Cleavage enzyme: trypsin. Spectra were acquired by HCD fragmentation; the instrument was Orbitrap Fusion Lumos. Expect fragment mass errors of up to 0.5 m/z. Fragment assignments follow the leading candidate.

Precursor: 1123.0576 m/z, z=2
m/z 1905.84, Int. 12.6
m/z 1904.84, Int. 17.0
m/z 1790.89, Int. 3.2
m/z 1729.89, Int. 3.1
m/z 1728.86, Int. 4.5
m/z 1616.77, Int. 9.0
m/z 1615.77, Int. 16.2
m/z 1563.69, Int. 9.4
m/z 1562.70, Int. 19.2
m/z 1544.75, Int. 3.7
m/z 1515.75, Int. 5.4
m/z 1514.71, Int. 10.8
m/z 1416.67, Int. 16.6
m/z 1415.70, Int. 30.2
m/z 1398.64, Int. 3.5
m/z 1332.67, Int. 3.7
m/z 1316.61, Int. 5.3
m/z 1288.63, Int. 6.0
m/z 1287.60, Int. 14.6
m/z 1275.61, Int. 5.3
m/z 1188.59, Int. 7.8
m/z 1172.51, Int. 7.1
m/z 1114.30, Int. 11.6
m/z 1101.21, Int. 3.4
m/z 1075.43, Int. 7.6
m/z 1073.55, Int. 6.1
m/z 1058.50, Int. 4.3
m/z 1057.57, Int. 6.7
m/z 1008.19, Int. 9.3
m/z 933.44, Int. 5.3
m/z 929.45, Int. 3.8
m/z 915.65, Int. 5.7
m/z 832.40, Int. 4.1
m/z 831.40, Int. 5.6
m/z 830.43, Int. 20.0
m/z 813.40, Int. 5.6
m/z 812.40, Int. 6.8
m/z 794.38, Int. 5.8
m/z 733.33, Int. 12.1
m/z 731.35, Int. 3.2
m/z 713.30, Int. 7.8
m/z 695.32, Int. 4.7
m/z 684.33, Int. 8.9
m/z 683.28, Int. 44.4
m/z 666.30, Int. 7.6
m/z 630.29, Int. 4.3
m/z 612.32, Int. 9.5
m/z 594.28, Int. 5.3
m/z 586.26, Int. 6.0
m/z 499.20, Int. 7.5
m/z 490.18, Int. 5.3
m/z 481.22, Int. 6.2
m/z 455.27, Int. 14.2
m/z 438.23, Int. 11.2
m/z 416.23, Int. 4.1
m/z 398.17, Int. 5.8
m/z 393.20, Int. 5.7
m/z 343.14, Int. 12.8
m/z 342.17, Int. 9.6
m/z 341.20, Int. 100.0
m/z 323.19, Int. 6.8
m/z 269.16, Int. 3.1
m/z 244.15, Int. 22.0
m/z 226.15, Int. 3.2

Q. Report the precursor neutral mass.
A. 2244.101 Da. Working: subtract the proton mass 1.00728 from the m/z, then multiply by 2.

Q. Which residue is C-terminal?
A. Lysine (K)

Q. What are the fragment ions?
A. {"244.15": "y2", "341.20": "y3", "455.27": "y4", "586.26": "y5", "683.28": "y6", "929.45": "y8", "1057.57": "y9", "1172.51": "y10", "1287.60": "y11", "1415.70": "y12", "1514.71": "y13", "1615.77": "y14", "1728.86": "y15", "915.65": "y16²⁺", "1008.19": "y19²⁺", "416.23": "b5", "630.29": "b7", "731.35": "b8", "1073.55": "b11", "1188.59": "b12", "1316.61": "b13", "1562.70": "b15", "1790.89": "b17", "1904.84": "b18", "226.15": "y2-H2O", "323.19": "y3-H2O", "438.23": "y4-NH3", "666.30": "y6-NH3", "398.17": "b5-H2O", "499.20": "b6-H2O", "612.32": "b7-H2O", "713.30": "b8-H2O", "1544.75": "b15-H2O", "830.43": "y7 or b9", "1114.30": "precursor-H2O²⁺", "684.33": "y6 iso1", "1058.50": "y9 iso1", "1416.67": "y12 iso1", "1515.75": "y13 iso1", "1563.69": "b15 iso1", "1616.77": "y14 iso1", "1729.89": "y15 iso1", "1905.84": "b18 iso1"}

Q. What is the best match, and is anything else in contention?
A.
1) TEGGATLTVKDDQVFPMNPPK	0.99

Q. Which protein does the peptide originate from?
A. Myosin-2 (MYH2, Q9UKX2), residues 64 to 84.

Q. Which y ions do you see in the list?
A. y2, y3, y4, y5, y6, y8, y9, y10, y11, y12, y13, y14, y15, y16 and y19.

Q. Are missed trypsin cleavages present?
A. 1, located after K10.

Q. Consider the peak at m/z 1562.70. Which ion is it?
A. m/z 1562.70 corresponds to b15, i.e. the first 15 residues (TEGGATLTVKDDQVF), charge 1+.